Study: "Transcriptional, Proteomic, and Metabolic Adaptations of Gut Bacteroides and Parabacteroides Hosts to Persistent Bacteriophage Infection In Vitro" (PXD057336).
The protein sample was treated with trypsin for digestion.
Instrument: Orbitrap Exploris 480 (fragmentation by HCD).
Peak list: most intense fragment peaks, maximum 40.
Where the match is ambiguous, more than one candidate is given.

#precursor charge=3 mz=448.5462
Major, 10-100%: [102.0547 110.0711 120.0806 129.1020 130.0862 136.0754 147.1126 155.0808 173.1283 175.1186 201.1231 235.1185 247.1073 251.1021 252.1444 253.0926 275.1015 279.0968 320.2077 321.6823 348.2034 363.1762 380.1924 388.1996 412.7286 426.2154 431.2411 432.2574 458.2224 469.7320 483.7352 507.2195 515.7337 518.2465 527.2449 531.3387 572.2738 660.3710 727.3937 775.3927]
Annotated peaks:
147.1126 y1
458.2224 y8++
515.7337 y9++
572.2738 y10++
129.1020 y1-H2O
130.0862 y1-NH3
483.7352 y9-CH4SO++
507.2195 y9-NH3++
102.0547 a1
110.0711 Imm-H
Best candidate: EAIDHLM(+15.99)ANGEK (90%)
Modified residues: oxidation on M7; Formula: C55H90N16O21S; Monoisotopic mass: 1342.6187 Da; Explained intensity: 22%; Observed mass: 1342.617 Da